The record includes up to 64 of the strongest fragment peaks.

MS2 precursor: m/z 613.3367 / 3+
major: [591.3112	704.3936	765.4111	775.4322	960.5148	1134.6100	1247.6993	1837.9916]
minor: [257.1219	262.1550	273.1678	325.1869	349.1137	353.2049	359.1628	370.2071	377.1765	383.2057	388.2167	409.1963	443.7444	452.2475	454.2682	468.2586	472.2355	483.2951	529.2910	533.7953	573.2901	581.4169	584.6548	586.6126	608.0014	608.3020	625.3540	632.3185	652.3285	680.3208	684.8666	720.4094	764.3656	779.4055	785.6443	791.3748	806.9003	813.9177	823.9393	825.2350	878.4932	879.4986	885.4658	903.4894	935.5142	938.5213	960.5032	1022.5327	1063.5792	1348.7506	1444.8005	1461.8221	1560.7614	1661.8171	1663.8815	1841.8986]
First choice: QWLHLSAVQC(+57.02)LAKQR 75%; or other 25%
Observed mass: 1836.988 Da
Ion assignments: 383.2057 -> b6^2; 388.2167 -> y6^2; 452.2475 -> y7^2; 468.2586 -> b8^2; 765.4111 -> b6; 775.4322 -> y6; 823.9393 -> b14-NH3^2; 903.4894 -> y7; 935.5142 -> b8; 1063.5792 -> b9; 1663.8815 -> b14; 1837.9916 -> parent

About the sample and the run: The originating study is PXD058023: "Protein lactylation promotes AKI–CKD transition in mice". The biological material was derived from Mus musculus. Recorded for this sample: material: kidney. Proteins were cut into peptides with trypsin. The measurements were made on timsTOF Pro. Fragment m/z values are singly charged equivalents where a charge could be assigned, and as recorded otherwise.